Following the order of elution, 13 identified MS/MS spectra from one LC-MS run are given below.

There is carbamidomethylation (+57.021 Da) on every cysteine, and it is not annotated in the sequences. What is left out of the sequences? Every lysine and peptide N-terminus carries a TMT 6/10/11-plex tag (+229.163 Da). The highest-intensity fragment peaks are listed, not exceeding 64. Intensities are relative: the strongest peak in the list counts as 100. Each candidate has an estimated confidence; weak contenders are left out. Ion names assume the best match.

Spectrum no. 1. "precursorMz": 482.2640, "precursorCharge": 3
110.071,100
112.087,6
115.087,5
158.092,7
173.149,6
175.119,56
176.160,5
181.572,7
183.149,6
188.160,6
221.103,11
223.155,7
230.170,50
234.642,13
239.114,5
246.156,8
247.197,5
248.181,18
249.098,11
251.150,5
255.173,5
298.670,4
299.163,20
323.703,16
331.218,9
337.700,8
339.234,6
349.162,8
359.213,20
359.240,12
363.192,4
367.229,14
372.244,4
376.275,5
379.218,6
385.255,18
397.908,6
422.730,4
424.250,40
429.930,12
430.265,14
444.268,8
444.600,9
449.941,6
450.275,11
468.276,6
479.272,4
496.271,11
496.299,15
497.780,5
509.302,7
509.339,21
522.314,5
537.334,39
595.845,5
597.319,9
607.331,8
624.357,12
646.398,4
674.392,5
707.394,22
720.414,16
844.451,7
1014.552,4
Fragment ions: 110.071 is imm. H, 112.087 is imm. R-NH3, 158.092 is y1-NH3, 175.119 is y1, 223.155 is IH-CO internal, 230.170 is intact tag, 246.156 is y2, 251.150 is IH internal, 337.700 is b4++, 339.234 is a1, 359.240 is y3, 367.229 is b1, 424.250 is b2, 479.272 is y4-NH3, 496.299 is y4, 509.339 is a3, 537.334 is b3, 607.331 is y5-NH3, 624.357 is y5, 646.398 is a4, 674.392 is b4, 707.394 is y6-CH4SO, 844.451 is y7-CH4SO, 1014.552 is y9-CH4SO
Match: HGIHM(+15.99)QHIAR
Reliability: 0.99
PTMs: oxidation on M5; Molecular formula: C59[13C]4H102N21[15N]O15S; Observed mass: 1443.770 Da

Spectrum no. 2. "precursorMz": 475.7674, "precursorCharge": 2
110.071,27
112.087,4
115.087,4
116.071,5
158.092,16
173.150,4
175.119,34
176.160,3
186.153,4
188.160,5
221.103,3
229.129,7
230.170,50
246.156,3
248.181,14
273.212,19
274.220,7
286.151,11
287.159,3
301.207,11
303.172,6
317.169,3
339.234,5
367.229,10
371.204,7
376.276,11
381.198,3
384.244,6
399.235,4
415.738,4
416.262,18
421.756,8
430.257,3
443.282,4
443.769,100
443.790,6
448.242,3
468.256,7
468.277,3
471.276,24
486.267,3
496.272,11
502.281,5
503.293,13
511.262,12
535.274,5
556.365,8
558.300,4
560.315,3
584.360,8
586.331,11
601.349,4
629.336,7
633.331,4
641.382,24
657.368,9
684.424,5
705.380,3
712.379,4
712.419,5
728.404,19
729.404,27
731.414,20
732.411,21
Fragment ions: 112.087 is imm. R-NH3, 158.092 is y1-NH3, 175.119 is y1, 229.129 is y2-NH3, 230.170 is intact tag, 246.156 is y2, 273.212 is a1, 286.151 is y3-NH3, 301.207 is b1, 384.244 is b2-CH4SO, 399.235 is y4-NH3, 416.262 is y4, 443.769 is p-CH4SO++, 448.242 is b2, 471.276 is b3-CH4SO, 486.267 is y5-NH3, 503.293 is y5, 535.274 is b3, 584.360 is b4-CH4SO, 586.331 is y6-CH4SO, 641.382 is b5-CH4SO, 705.380 is b5, 712.419 is b6-CH4SO
Match: AM(+15.99)SIGAR
Reliability: 0.99
PTMs: oxidation on M2; Molecular formula: C36[13C]4H72N11[15N]O12S; Observed mass: 949.520 Da

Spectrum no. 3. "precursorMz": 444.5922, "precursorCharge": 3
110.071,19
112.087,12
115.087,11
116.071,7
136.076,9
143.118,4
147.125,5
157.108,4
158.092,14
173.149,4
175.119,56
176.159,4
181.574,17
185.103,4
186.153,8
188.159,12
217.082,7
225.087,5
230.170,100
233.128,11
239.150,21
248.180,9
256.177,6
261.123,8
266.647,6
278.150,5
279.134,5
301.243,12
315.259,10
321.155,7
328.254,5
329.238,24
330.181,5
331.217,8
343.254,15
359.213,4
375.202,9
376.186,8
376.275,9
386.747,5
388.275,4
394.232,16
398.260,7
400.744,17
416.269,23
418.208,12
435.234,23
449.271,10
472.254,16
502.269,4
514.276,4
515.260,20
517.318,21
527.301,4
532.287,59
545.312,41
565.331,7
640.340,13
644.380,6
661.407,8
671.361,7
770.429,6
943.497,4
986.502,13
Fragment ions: 112.087 is imm. R-NH3, 136.076 is imm. Y, 157.108 is y1-H2O, 158.092 is y1-NH3, 175.119 is y1, 217.082 is SE internal, 230.170 is intact tag, 233.128 is PY-CO internal, 256.177 is VR internal, 261.123 is PY internal, 266.647 is y4++, 301.243 is a1, 321.155 is y2-NH3, 329.238 is b1, 388.275 is a2, 394.232 is y6++, 398.260 is b2-H2O, 400.744 is b5++, 416.269 is b2, 418.208 is y3-NH3, 435.234 is y3, 449.271 is b6++, 472.254 is SEVR internal, 502.269 is y8++, 514.276 is y4-H2O, 515.260 is y4-NH3, 517.318 is a3, 527.301 is b3-H2O, 532.287 is y4, 545.312 is b3, 644.380 is b4, 671.361 is y5-NH3, 770.429 is y6-NH3, 986.502 is y8-NH3
Match: VSEVRPPYR
Reliability: 0.99
PTMs: only the fixed ones; Molecular formula: C57[13C]4H99N16[15N]O16; Observed mass: 1330.755 Da

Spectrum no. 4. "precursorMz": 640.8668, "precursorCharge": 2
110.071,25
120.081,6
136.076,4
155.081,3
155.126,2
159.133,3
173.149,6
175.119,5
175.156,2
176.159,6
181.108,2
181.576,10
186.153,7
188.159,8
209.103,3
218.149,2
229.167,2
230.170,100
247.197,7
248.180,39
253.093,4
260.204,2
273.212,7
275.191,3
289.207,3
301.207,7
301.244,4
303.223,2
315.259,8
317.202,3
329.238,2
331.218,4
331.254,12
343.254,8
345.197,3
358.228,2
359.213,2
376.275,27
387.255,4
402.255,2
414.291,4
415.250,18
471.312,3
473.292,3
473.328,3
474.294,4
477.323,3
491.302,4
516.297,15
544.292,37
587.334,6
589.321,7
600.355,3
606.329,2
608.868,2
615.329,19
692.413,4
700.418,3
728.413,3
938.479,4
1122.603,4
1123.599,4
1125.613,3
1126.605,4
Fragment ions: 230.170 is intact tag, 315.259 is a1, 343.254 is b1, 376.275 is y1, 474.294 is b2, 477.323 is y2, 589.321 is b3, 692.413 is y4, 938.479 is y6
Match: LMDTNTK
Reliability: 0.90
PTMs: only the fixed ones; Molecular formula: C49[13C]8H99N11[15N]2O17S; Observed mass: 1279.719 Da

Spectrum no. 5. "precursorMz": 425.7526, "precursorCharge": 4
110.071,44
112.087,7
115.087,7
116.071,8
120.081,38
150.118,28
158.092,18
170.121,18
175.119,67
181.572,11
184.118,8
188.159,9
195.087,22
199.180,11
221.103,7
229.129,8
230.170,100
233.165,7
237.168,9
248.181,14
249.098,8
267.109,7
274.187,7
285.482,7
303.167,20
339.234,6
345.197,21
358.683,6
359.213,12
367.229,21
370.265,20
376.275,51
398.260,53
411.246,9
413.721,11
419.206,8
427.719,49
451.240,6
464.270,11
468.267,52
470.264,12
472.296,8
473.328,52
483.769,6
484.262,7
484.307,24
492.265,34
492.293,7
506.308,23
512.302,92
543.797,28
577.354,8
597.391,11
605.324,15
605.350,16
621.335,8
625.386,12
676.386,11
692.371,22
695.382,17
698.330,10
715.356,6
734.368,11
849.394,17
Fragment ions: 110.071 is imm. H, 112.087 is imm. R-NH3, 120.081 is imm. F, 184.118 is b1++, 230.170 is intact tag, 237.168 is y2++, 285.482 is b5+++, 339.234 is a1, 367.229 is b1, 376.275 is y1, 419.206 is b5-NH3++, 427.719 is b5++, 473.328 is y2, 484.262 is b6++, 698.330 is b4
Match: HSEDRLFLPK
Reliability: 0.99
PTMs: only the fixed ones; Molecular formula: C72[13C]8H128N18[15N]2O20; Observed mass: 1698.981 Da

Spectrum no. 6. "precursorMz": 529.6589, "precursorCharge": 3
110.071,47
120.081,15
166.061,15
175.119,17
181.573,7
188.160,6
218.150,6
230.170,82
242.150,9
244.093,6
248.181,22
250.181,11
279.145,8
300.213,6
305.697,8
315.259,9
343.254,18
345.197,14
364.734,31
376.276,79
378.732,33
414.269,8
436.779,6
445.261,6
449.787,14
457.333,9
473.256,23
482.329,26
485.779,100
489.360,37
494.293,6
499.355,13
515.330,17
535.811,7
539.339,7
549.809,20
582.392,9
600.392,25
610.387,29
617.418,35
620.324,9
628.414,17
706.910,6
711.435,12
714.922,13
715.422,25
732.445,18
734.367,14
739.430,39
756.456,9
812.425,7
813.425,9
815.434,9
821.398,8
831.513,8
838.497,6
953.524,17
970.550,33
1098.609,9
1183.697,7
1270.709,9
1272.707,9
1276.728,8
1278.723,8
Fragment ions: 230.170 is intact tag, 242.150 is QL internal, 244.093 is DQ internal, 250.181 is b2++, 305.697 is b3-NH3++, 315.259 is a1, 343.254 is b1, 376.276 is y1, 378.732 is b4++, 482.329 is b2-NH3, 485.779 is b6++, 489.360 is y2, 499.355 is b2, 535.811 is y7-H2O++, 549.809 is b7++, 600.392 is y3-NH3, 610.387 is b3-NH3, 617.418 is y3, 715.422 is y4-NH3, 732.445 is y4, 739.430 is b4-NH3, 756.456 is b4, 831.513 is y5, 838.497 is b5-NH3, 953.524 is b6-NH3, 970.550 is b6, 1098.609 is b7
Match: LRQEVDQLK
Reliability: 0.99
PTMs: only the fixed ones; Molecular formula: C64[13C]8H125N17[15N]2O20; Observed mass: 1585.955 Da
Likely interfering peptide: DQFNSHIQLVR, 3+, precursor 529.29. Ions: 175.119 is y1, 473.256 is b2, 515.330 is y4, 620.324 is b3, 628.414 is y5, 734.367 is b4, 821.398 is b5

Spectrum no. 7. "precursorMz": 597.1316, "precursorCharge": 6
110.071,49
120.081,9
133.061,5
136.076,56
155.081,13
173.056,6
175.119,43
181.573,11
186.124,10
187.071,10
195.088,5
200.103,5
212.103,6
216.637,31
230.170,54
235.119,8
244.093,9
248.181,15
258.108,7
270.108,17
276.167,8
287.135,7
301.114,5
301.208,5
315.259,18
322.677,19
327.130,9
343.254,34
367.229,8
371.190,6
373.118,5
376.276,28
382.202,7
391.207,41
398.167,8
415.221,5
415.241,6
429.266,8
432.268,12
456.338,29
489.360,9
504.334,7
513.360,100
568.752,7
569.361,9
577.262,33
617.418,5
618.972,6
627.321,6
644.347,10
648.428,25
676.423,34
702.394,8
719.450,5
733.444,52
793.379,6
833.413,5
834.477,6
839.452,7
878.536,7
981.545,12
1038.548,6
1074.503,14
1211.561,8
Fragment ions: 110.071 is imm. H, 120.081 is imm. F, 136.076 is imm. Y, 155.081 is GP internal, 173.056 is GD internal, 175.119 is y1, 187.071 is GE internal, 195.088 is HG internal, 200.103 is QA internal, 212.103 is GPG internal, 216.637 is y3++, 230.170 is intact tag, 235.119 is HP internal, 244.093 is DQ internal, 258.108 is AGE internal, 270.108 is PGD internal, 301.114 is GDQ internal, 315.259 is a1, 322.677 is y5++, 327.130 is GPGD internal, 343.254 is b1, 373.118 is DPC internal, 382.202 is y6-H2O++, 391.207 is y6++, 398.167 is PGDQ internal, 415.241 is y3-NH3, 432.268 is y3, 456.338 is b2, 513.360 is b3, 568.752 is y9-NH3++, 577.262 is y9++, 618.972 is y15+++, 627.321 is y5-NH3, 644.347 is y5, 648.428 is a4, 676.423 is b4, 733.444 is b5
Match: LLGYGPGDQAGEAQHGFLLRDPCDHPDTRR
Reliability: 0.90
PTMs: only the fixed ones; Molecular formula: C151[13C]4H238N47[15N]O48S; Observed mass: 3576.746 Da

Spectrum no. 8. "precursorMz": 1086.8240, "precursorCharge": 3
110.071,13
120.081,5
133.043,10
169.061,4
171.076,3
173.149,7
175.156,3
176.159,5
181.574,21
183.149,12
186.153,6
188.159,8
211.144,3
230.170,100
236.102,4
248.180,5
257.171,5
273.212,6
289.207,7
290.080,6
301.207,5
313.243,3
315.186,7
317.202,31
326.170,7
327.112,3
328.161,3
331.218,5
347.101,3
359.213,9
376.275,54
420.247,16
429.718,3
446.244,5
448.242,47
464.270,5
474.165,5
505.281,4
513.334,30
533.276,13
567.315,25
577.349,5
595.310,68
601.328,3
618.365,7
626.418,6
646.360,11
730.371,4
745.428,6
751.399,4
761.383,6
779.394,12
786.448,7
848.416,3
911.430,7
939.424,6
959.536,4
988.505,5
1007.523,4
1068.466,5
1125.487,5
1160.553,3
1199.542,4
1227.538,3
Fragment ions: 110.071 is imm. H, 120.081 is imm. F, 133.043 is imm. C(cam), 183.149 is PL-CO internal, 211.144 is PL internal, 230.170 is intact tag, 257.171 is y2++, 289.207 is a1, 290.080 is CE internal, 317.202 is b1, 326.170 is PLD internal, 347.101 is CEG internal, 376.275 is y1, 420.247 is a2, 448.242 is b2, 474.165 is PSCE internal, 513.334 is y2, 567.315 is a3, 595.310 is b3, 626.418 is y3, 751.399 is a5, 761.383 is b5-H2O, 779.394 is b5, 786.448 is y4, 911.430 is a6, 939.424 is b6, 988.505 is y6, 1068.466 is b7, 1125.487 is b8, 1160.553 is y8
Match: SMFPSCEGTAQPLDNSM(+15.99)GDSDCLHK
Reliability: 0.99
PTMs: oxidation on M17; Molecular formula: C128[13C]8H214N34[15N]2O48S4; Observed mass: 3257.450 Da
Likely interfering peptide: ESSLVFDSQSSSISNK, 2+, precursor 1087.07. Ions: 446.244 is b2, 533.276 is b3, 577.349 is y3, 646.360 is b4, 745.428 is b5, 1007.523 is b7

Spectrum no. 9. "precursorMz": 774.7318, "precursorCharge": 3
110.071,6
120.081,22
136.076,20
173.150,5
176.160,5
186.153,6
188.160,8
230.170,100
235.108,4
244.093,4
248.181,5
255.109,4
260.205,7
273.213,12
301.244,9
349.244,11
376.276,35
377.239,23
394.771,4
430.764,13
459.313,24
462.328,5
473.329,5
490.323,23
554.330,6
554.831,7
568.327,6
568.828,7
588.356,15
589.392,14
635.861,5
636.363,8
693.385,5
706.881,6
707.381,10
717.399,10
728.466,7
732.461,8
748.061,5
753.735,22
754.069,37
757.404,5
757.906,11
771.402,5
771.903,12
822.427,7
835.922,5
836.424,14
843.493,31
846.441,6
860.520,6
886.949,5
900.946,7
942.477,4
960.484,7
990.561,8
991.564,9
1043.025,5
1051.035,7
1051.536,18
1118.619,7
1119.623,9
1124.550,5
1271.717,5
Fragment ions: 120.081 is imm. F, 136.076 is imm. Y, 230.170 is intact tag, 349.244 is a1, 376.276 is y1, 377.239 is b1, 430.764 is b5++, 459.313 is y2-CH4SO, 462.328 is a2, 490.323 is b2, 568.327 is b7++, 568.828 is b7++ M+1, 588.356 is y3-CH4SO, 589.392 is b3, 706.881 is b9++, 717.399 is y4-CH4SO, 728.466 is b4-NH3, 771.402 is b10++, 835.922 is b11++, 843.493 is b5-NH3, 846.441 is y5-CH4SO, 860.520 is b5, 960.484 is y6-CH4SO, 990.561 is b6-NH3, 991.564 is b6-NH3 M+1, 1118.619 is b7-NH3, 1119.623 is b7-NH3 M+1
Match: FIVRDFQYNEEEM(+15.99)K
Reliability: 0.99
PTMs: oxidation on M13; Molecular formula: C99[13C]8H162N22[15N]2O31S; Observed mass: 2321.174 Da

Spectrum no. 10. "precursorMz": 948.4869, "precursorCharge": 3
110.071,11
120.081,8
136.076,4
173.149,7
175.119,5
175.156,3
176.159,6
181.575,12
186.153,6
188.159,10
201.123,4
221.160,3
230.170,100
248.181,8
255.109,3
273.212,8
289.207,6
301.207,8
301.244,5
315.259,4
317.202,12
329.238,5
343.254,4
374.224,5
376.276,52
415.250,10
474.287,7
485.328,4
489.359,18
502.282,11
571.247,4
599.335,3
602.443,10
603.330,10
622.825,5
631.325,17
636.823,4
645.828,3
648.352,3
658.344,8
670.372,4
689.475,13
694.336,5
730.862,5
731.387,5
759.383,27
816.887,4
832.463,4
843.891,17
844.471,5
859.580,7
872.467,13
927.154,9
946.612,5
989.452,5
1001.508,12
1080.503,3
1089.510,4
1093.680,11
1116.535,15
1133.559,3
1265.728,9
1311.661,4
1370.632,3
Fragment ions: 120.081 is imm. F, 201.123 is LS internal, 230.170 is intact tag, 289.207 is a1, 317.202 is b1, 374.224 is b2, 376.276 is y1, 474.287 is a3, 489.359 is y2, 502.282 is b3, 602.443 is y3, 603.330 is a4, 631.325 is b4, 636.823 is b9++, 689.475 is y4, 694.336 is b10++, 731.387 is a5, 759.383 is b5, 844.471 is a6, 859.580 is y6, 872.467 is b6, 927.154 is p-CH4SO+++, 946.612 is y7, 1001.508 is b7, 1093.680 is y8, 1116.535 is b8, 1370.632 is b10-NH3
Match: SGQEQIEDRDTM(+15.99)DFSGLSLIK
Reliability: 0.99
PTMs: oxidation on M12; Molecular formula: C115[13C]8H201N29[15N]2O43S; Observed mass: 2842.439 Da

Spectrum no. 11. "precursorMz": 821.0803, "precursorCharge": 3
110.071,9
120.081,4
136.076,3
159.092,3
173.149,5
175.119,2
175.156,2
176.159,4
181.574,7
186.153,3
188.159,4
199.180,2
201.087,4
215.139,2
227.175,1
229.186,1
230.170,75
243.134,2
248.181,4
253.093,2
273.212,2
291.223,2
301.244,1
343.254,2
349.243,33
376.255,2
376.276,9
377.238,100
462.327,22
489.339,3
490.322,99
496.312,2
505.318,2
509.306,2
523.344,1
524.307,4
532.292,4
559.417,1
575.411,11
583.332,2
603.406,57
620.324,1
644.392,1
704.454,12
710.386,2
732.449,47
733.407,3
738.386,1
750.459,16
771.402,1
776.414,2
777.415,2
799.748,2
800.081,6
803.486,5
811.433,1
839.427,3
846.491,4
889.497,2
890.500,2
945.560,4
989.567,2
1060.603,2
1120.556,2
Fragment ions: 120.081 is imm. F, 159.092 is imm. W, 230.170 is intact tag, 349.243 is a1, 376.276 is y1, 377.238 is b1, 496.312 is a2, 505.318 is y2, 509.306 is y6++, 524.307 is b2, 644.392 is y3-NH3, 710.386 is b3, 738.386 is y10++, 799.748 is p-CH4SO+++, 811.433 is a4, 839.427 is b4
Match: FFWEM(+15.99)AEEEGWIREK
Reliability: 0.99
PTMs: oxidation on M5; Molecular formula: C109[13C]8H167N23[15N]2O31S; Observed mass: 2460.219 Da

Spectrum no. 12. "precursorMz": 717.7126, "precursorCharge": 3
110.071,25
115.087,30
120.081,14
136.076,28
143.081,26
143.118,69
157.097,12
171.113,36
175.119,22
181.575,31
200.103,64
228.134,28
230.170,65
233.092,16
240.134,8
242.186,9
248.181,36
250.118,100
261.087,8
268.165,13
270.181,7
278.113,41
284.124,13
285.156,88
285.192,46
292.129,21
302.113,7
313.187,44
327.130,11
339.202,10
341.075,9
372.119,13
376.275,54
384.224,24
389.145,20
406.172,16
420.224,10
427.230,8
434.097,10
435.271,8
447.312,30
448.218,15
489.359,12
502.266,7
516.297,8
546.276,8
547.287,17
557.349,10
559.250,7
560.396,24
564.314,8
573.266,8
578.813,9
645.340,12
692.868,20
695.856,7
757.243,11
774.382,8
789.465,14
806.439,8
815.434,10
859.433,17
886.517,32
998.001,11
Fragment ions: 120.081 is imm. F, 175.119 is y1, 230.170 is intact tag, 435.271 is y3, 516.297 is b3, 547.287 is y4-NH3, 564.314 is y4, 645.340 is b4, 774.382 is b5, 806.439 is y6
Match: TNAEESSLQRLEELFR
Reliability: 0.90
PTMs: only the fixed ones; Molecular formula: C89[13C]4H152N25[15N]O32; Observed mass: 2150.116 Da

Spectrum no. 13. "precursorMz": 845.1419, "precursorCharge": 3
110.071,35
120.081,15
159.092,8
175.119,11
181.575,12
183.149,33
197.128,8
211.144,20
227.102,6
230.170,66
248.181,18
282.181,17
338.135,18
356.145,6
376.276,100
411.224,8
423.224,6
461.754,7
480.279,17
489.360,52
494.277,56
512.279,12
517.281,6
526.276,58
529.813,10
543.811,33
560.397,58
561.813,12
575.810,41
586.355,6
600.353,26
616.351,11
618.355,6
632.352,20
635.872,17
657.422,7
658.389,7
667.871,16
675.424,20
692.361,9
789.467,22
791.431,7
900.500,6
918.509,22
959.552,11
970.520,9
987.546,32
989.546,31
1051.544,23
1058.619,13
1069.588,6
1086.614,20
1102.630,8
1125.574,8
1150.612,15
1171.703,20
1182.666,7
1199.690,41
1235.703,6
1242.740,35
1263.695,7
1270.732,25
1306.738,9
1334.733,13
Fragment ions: 120.081 is imm. F, 183.149 is PL-CO internal, 211.144 is PL internal, 230.170 is intact tag, 282.181 is LAP internal, 376.276 is y1, 411.224 is PLAE internal, 461.754 is b5++, 489.360 is y2, 526.276 is b6++, 560.397 is y3, 575.810 is b7++, 632.352 is b8++, 667.871 is b9++, 675.424 is y4, 789.467 is y5, 900.500 is y6-H2O, 918.509 is y6, 987.546 is b6-CH4SO, 989.546 is y7, 1051.544 is b6, 1086.614 is b7-CH4SO, 1102.630 is y8, 1150.612 is b7, 1182.666 is y9-NH3, 1199.690 is y9, 1235.703 is a8, 1263.695 is b8, 1270.732 is y10, 1306.738 is a9, 1334.733 is b9
Match: REM(+15.99)IFEVLAPLAENDAIK
Reliability: 0.99
PTMs: oxidation on M3; Molecular formula: C108[13C]8H191N25[15N]2O33S; Observed mass: 2532.404 Da

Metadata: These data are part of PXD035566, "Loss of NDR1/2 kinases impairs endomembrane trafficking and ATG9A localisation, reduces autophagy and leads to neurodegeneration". Organism: Mus musculus. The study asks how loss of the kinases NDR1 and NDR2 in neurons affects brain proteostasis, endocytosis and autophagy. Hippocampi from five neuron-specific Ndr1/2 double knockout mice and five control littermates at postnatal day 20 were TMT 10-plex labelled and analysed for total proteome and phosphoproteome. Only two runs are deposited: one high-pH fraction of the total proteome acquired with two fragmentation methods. Hippocampus lysis, trypsin digestion, TMT 10-plex labelling, pooling, C18 cleanup, sequential TiO2/Fe-NTA phosphoenrichment (flow-through for total proteome), high-pH reversed-phase fractionation; DDA on Orbitrap Eclipse with HCD MS2 or SPS MS3. The sample: strain: C57BL/6J background; material: hippocampus; time: postnatal day 20; extract: total proteome (phospho-enrichment flow-through), high-pH reversed-phase fraction; tmt mix: 5 control and 5 Ndr1/2 double knockout hippocampi; fraction: high-pH fraction 4. Protein digestion was performed with trypsin. Spectra from Orbitrap Eclipse, fragmentation method HCD.